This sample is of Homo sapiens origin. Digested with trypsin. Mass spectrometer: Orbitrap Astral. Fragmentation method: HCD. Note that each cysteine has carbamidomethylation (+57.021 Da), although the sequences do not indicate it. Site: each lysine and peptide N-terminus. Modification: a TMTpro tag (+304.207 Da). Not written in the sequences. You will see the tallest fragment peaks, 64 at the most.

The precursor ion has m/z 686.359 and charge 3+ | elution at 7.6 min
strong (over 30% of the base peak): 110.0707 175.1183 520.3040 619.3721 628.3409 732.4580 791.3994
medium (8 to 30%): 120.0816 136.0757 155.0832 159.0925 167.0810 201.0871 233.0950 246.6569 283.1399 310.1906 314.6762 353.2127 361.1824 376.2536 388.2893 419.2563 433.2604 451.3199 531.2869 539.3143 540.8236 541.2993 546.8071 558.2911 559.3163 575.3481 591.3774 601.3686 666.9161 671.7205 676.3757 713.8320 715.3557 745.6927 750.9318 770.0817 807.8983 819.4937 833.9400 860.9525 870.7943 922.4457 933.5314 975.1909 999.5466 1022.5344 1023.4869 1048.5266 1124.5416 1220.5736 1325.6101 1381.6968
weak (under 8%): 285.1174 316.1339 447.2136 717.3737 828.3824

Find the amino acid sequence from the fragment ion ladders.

Precursor: m/z 686.359; charge: 3+; neutral mass: 2056.055 Da.

From the C-terminus, the y series, with water plus one proton (19.018) as its origin:
y1 175.1183: +156.1005 = R
y(n) 361.1824: +186.0641 = possibly W, or A + D, or E + G (order not shown)
y(n) 531.2869: +170.1045 = possibly A + V, or G + L/I (order not shown)
y(n) 628.3409: +97.0540 = P
y(n) 791.3994: +163.0585 = Y
y(n) 922.4457: +131.0463 = M
y(n) 1023.4869: +101.0412 = T
y(n) 1124.5416: +101.0547 = T
y(n) 1325.6101: +201.0685 = possibly N + S (order not shown)
Beyond the last y ion, up to the whole peptide (MH+): 731.45 = unidentified residues

Reading from the N-terminal end, the b series starts at a proton (1.007):
b1 419.2563: +418.2490 = N with the terminal +304.21
b2 520.3040: +101.0477 = T
b3 619.3721: +99.0681 = V
b4 732.4580: +113.0859 = L/I
b5 819.4937: +87.0357 = S
b(n) 933.5314: +114.0377 = maybe N, or G + G

Combined: NTVLS<gap 114.0377>TTMYP<gap 170.1045><gap 186.0641>R. These steps give only the mass of each gap. I and L are not distinguished.

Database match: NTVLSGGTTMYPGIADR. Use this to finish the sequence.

GG weighs 114.043, for the gap of 114.0377.
GI weighs 170.106, for the gap of 170.1045.
AD weighs 186.064, for the gap of 186.0641.
Calculated mass 2056.058 Da; observed 2056.055 Da.

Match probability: 99%
Assignments: 136.08 (Imm-Y); 175.12 (y1+); 233.10 (int. TM); 314.68 (y6++); 361.18 (y3+); 419.26 (b1+); 520.30 (b2+); 531.29 (y5+); 591.38 (a3+); 601.37 (b3-H2O+); 619.37 (b3+); 628.34 (y6+); 732.46 (b4+); 791.40 (y7+); 819.49 (b5+); 922.45 (y8+); 933.53 (b7+); 1023.49 (y9+); 1124.54 (y10+); 1220.57 (y12-H2O+); 1325.61 (y13+)